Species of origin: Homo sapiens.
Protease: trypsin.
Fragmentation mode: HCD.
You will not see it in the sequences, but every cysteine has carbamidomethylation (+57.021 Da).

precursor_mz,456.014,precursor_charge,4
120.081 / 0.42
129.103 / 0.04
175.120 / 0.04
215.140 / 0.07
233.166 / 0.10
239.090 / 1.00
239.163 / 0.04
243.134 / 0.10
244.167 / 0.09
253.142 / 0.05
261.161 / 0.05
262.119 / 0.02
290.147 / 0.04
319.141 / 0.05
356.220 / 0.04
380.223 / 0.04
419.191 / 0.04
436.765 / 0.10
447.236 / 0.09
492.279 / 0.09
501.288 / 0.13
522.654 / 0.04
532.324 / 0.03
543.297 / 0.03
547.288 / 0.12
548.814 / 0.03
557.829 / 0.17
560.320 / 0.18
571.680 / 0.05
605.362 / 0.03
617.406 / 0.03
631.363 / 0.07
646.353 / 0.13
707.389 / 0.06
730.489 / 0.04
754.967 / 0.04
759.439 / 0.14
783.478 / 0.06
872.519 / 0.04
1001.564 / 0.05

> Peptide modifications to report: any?
None to report.

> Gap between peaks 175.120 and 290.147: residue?
Between the peaks lies a gap of 115.027, matching aspartate (D), for which the residue mass is 115.027.

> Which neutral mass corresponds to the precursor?
The m/z less the proton mass (1.00728), all multiplied by 4, is 1820.027 Da.

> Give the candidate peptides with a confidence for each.
KNFGLFLEILVKEDR (near certain, 99%)

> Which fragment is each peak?
175.120: y1+; 290.147: y2+; 419.191: y3+; 547.288: y4+; 646.353: y5+; 759.439: y6+; 380.223: y6++; 872.519: y7+; 436.765: y7++; 1001.564: y8+; 501.288: y8++; 557.829: y9++; 631.363: y10++; 447.236: b4+; 560.320: b5+; 707.389: b6+; 492.279: y8-H2O++; 543.297: b5-NH3+; 532.324: a5+; 215.140: int. LE-CO; 233.166: int. LF-CO; 243.134: int. LE; 261.161: int. LF; 262.119: int. NF; 319.141: int. NFG; 356.220: int. LEI; 120.081: immonium F

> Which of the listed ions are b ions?
b4, b5 and b6.